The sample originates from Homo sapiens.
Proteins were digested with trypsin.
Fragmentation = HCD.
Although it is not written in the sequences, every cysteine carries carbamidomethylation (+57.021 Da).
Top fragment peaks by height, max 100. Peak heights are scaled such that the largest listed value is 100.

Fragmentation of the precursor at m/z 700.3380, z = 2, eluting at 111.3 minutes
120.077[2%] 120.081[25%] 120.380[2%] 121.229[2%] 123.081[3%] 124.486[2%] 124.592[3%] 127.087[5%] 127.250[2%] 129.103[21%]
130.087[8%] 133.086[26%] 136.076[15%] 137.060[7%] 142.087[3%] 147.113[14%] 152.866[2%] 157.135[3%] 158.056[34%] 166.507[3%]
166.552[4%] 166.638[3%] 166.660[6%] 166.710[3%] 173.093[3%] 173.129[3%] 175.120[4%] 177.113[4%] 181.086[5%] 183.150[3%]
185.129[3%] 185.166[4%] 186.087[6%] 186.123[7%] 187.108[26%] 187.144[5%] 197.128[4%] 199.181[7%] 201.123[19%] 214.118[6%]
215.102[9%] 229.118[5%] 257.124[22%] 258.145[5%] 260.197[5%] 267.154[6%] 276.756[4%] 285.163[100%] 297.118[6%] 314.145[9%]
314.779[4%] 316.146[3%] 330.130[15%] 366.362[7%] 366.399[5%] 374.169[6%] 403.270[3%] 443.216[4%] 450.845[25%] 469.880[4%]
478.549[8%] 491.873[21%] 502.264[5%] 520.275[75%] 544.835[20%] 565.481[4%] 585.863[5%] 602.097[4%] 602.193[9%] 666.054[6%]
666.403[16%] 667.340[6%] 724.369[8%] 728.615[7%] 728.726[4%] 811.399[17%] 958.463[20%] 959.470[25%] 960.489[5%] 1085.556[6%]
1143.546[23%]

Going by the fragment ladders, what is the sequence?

A precursor at m/z 700.3380 with charge 2+ means a neutral mass of 1398.661 Da.

Starting from water plus a proton (19.018), the y series reads from the C-terminus:
y1 147.113: +128.095 = K
y(n) 520.275: +373.162 = an unresolved gap
y(n) 667.340: +147.065 = F
y(n) 724.369: +57.029 = G
y(n) 811.399: +87.030 = S
y(n) 958.463: +147.064 = F
y(n) 1143.546: +185.083 = a gap (could be A + N, or G + Q, in either order)
Between the last y ion and the whole peptide (MH+): 256.12 = perhaps Q + Q

The b ions, taken from the N-terminus, build up from a proton (1.007):
b1 158.056: +157.049 = N with the terminal +43.01
b2 257.124: +99.068 = V
b3 314.145: +57.021 = G

From b 314.145, y 958.463 and the neutral mass: 128.07 = Q

From these steps alone: (+43.01)-NVGQFSGF(373.162 Da)K.

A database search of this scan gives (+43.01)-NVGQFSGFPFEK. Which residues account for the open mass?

Gap 373.162 -> PFE (373.164)
Its calculated mass is 1398.657 Da, and the precursor gives 1398.661.

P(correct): 99%
Assignments: 120.081 F immonium, 129.103 y1-H2O, 130.087 y1-NH3, 147.113 y1, 158.056 b1, 257.124 b2, 258.145 y2-H2O, 297.118 b3-NH3, 314.145 b3, 374.169 int. PFE, 502.264 y4-H2O, 520.275 y4, 667.340 y5, 724.369 y6, 811.399 y7, 958.463 y8, 1143.546 y10